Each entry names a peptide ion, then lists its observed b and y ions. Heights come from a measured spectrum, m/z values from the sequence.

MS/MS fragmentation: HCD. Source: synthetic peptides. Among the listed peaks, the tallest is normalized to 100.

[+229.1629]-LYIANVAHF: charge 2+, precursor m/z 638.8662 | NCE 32
1. 303.145 ... 63 y2
2. 343.254 ... 8 b1
3. 374.182 ... 12 y3
4. 473.251 ... 2 y4
5. 506.318 ... 14 b2
6. 556.327 ... 18 b8++
7. 587.294 ... 2 y5
8. 619.402 ... 23 b3
9. 658.331 ... 2 y6
10. 690.439 ... 24 b4
11. 771.415 ... 1 y7
12. 804.482 ... 82 b5
13. 903.550 ... 56 b6
14. 934.478 ... 2 y8
15. 974.587 ... 100 b7

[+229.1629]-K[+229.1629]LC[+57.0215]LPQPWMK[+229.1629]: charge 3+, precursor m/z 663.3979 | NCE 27
1. 294.218 ... 1 b1++
2. 350.760 ... 3 b2++
3. 376.276 ... 11 y1
4. 395.728 ... 24 y4++
5. 430.775 ... 11 b3++
6. 487.317 ... 46 b4++
7. 507.316 ... 13 y2
8. 508.283 ... 11 y6++
9. 535.843 ... 6 b5++
10. 564.826 ... 2 y7++
11. 599.873 ... 100 b6++
12. 648.399 ... 3 b7++
13. 693.396 ... 7 y3
14. 741.439 ... 5 b8++
15. 790.448 ... 45 y4
16. 806.959 ... 2 b9++
17. 860.543 ... 2 b3
18. 918.507 ... 3 y5
19. 973.627 ... 9 b4
20. 1015.560 ... 10 y6
21. 1198.738 ... 4 b6

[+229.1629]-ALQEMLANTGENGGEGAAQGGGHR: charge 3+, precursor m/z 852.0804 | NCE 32
1. 175.119 ... 25 y1
2. 301.207 ... 7 b1
3. 312.178 ... 7 y2
4. 341.673 ... 3 y7++
5. 369.199 ... 7 y3
6. 377.191 ... 3 y8++
7. 405.702 ... 11 y9++
8. 414.291 ... 12 b2
9. 426.221 ... 12 y4
10. 483.242 ... 43 y5
11. 498.734 ... 4 y11++
12. 527.245 ... 12 y12++
13. 542.350 ... 14 b3
14. 584.266 ... 12 y13++
15. 611.301 ... 25 y6
16. 671.393 ... 69 b4
17. 677.298 ... 9 y15++
18. 682.338 ... 44 y7
19. 727.822 ... 13 y16++
20. 753.375 ... 15 y8
21. 784.843 ... 4 y17++
22. 802.433 ... 100 b5
23. 810.397 ... 61 y9
24. 915.517 ... 67 b6
25. 939.439 ... 15 y10
26. 986.554 ... 63 b7
27. 996.461 ... 20 y11
28. 1053.482 ... 34 y12
29. 1100.597 ... 21 b8
30. 1167.525 ... 28 y13
31. 1201.645 ... 7 b9
32. 1258.666 ... 5 b10
33. 1296.568 ... 7 y14
34. 1353.589 ... 14 y15
35. 1387.709 ... 6 b11

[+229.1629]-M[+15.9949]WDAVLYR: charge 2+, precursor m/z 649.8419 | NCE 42
1. 175.119 ... 100 y1
2. 338.182 ... 13 y2
3. 377.206 ... 8 b1
4. 451.266 ... 9 y3
5. 550.335 ... 5 y4
6. 621.372 ... 80 y5
7. 678.312 ... 8 b3
8. 736.399 ... 8 y6
9. 749.349 ... 10 b4
10. 848.417 ... 6 b5
11. 922.478 ... 11 y7
12. 961.501 ... 1 b6

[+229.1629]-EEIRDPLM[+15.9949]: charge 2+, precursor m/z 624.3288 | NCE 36
1. 166.053 ... 10 y1
2. 279.137 ... 2 y2
3. 359.213 ... 13 b1
4. 376.190 ... 7 y3
5. 379.224 ... 11 b4++
6. 436.737 ... 100 b5++
7. 485.264 ... 5 b6++
8. 488.255 ... 30 b2
9. 541.806 ... 17 b7++
10. 601.339 ... 18 b3
11. 647.318 ... 2 y5
12. 757.441 ... 3 b4
13. 760.402 ... 7 y6
14. 872.468 ... 9 b5
15. 889.445 ... 7 y7
16. 969.520 ... 2 b6

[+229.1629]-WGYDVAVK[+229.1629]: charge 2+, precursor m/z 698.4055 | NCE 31
1. 376.276 ... 100 y1
2. 416.250 ... 44 b1
3. 473.271 ... 16 b2
4. 475.344 ... 29 y2
5. 546.381 ... 35 y3
6. 636.334 ... 19 b3
7. 645.450 ... 70 y4
8. 751.361 ... 97 b4
9. 760.477 ... 25 y5
10. 850.430 ... 27 b5
11. 921.467 ... 39 b6
12. 923.540 ... 9 y6
13. 980.561 ... 57 y7
14. 1020.535 ... 34 b7

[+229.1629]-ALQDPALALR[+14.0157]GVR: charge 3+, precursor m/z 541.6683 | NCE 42
1. 175.119 ... 19 y1
2. 301.207 ... 18 b1
3. 331.209 ... 8 y3
4. 343.227 ... 1 y6++
5. 399.769 ... 1 y7++
6. 414.291 ... 17 b2
7. 435.288 ... 2 y8++
8. 483.814 ... 100 y9++
9. 541.327 ... 5 y10++
10. 542.350 ... 18 b3
11. 605.357 ... 2 y11++
12. 657.377 ... 56 b4
13. 661.899 ... 2 y12++
14. 675.409 ... 1 b11++
15. 685.447 ... 1 y6
16. 724.943 ... 1 b12++
17. 825.467 ... 7 b6
18. 966.621 ... 2 y9

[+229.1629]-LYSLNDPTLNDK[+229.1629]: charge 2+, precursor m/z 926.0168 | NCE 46
1. 343.254 ... 100 b1
2. 376.276 ... 60 y1
3. 491.303 ... 11 y2
4. 506.318 ... 51 b2
5. 593.350 ... 40 b3
6. 605.346 ... 13 y3
7. 706.434 ... 7 b4
8. 718.430 ... 5 y4
9. 819.477 ... 4 y5
10. 820.477 ... 8 b5
11. 916.530 ... 8 y6
12. 935.504 ... 13 b6

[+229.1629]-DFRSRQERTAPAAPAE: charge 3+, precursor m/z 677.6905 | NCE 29
1. 148.060 ... 20 y1
2. 316.150 ... 100 y3
3. 345.197 ... 60 b1
4. 843.937 ... 60 y15++
5. 858.461 ... 80 b13++